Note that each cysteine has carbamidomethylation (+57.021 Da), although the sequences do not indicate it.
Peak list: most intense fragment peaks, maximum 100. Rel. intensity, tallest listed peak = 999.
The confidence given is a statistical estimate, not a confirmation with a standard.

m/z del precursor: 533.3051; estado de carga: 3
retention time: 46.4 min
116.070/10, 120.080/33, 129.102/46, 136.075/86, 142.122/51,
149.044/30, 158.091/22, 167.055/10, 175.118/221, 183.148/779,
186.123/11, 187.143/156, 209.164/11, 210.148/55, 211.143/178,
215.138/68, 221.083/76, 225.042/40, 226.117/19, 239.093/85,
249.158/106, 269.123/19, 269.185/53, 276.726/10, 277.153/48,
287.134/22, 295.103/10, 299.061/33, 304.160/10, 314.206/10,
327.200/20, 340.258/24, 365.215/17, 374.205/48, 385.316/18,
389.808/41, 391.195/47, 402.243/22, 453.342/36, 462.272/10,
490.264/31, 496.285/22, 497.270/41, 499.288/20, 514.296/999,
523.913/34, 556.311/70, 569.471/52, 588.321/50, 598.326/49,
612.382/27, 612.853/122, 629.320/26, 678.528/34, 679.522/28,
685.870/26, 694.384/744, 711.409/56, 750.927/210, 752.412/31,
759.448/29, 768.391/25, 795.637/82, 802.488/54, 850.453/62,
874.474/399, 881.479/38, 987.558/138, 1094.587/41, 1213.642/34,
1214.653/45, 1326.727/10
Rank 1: PIYINVIRDPIER [99%]
Modifications: none
Molecular formula: C73H120N20O20
Theoretical neutral mass: 1596.8988 Da
Mass error: -3.3 ppm
From protein: Heparan sulfate 2-O-sulfotransferase 1 (HS2ST1, Q7LGA3)
Position in protein: 157-169
Protein's organism: Homo sapiens
Neutral mass: 1596.893 Da
Order taken from the database: V6-R8, P10-I11
Peak assignments: imm(Y) (136.075), y1-NH3 (158.091), y1 (175.118), a2 (183.148), b2 (211.143), IY-CO internal (249.158), IY internal (277.153), y2-NH3 (287.134), y2 (304.160), INV internal (327.200), b3 (374.205), YIN internal (391.195), YINV internal (490.264), y4-H2O (496.285), y4-NH3 (497.270), y8²⁺ (499.288), y4 (514.296), y9²⁺ (556.311), y10²⁺ (612.853), y5 (629.320), y11-NH3²⁺ (685.870), y11²⁺ (694.384), y12²⁺ (750.927), y6-NH3 (768.391), y7-NH3 (881.479), y9-NH3 (1094.587)

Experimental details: Sample species: Homo sapiens. The proteins had been digested by trypsin. Tandem mass spectra were obtained by HCD.